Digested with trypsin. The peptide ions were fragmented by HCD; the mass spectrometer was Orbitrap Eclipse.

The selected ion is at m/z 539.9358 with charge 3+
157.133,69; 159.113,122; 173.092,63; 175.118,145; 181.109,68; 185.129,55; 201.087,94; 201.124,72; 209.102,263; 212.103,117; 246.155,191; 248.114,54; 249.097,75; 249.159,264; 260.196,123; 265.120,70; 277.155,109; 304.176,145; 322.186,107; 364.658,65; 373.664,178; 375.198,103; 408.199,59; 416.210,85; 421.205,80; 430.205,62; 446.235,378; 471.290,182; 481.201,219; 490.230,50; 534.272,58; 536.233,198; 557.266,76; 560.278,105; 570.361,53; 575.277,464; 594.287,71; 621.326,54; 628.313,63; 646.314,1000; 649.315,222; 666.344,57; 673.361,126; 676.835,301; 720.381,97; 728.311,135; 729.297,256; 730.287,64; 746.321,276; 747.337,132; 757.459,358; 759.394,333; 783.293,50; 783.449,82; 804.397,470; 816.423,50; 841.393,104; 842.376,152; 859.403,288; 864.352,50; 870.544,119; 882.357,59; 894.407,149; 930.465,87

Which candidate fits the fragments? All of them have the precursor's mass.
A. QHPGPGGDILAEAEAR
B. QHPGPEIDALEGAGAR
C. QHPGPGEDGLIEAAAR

Option A. Series b and y, matched ions: 13 for A, 7 for B and 4 for C.

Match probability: 99%
Peak labels: int(LA-CO) at 157.133, int(AE-CO) at 173.092, y1 at 175.118, int(LA) at 185.129, int(AE) at 201.087, int(GPG) at 212.103, y2 at 246.155, b2-H2O at 248.114, b2-NH3 at 249.097, b8-H2O^2+ at 364.658, b8^2+ at 373.664, y3 at 375.198, b9-H2O^2+ at 421.205, b9^2+ at 430.205, y4 at 446.235, int(PGPGGD) at 481.201, y5-H2O at 557.266, y5 at 575.277, y13^2+ at 628.313, y6 at 646.314, y14^2+ at 676.835, b8-H2O at 728.311, b8-NH3 at 729.297, b8 at 746.321, y7 at 759.394, b9-H2O at 841.393, b9-NH3 at 842.376, b9 at 859.403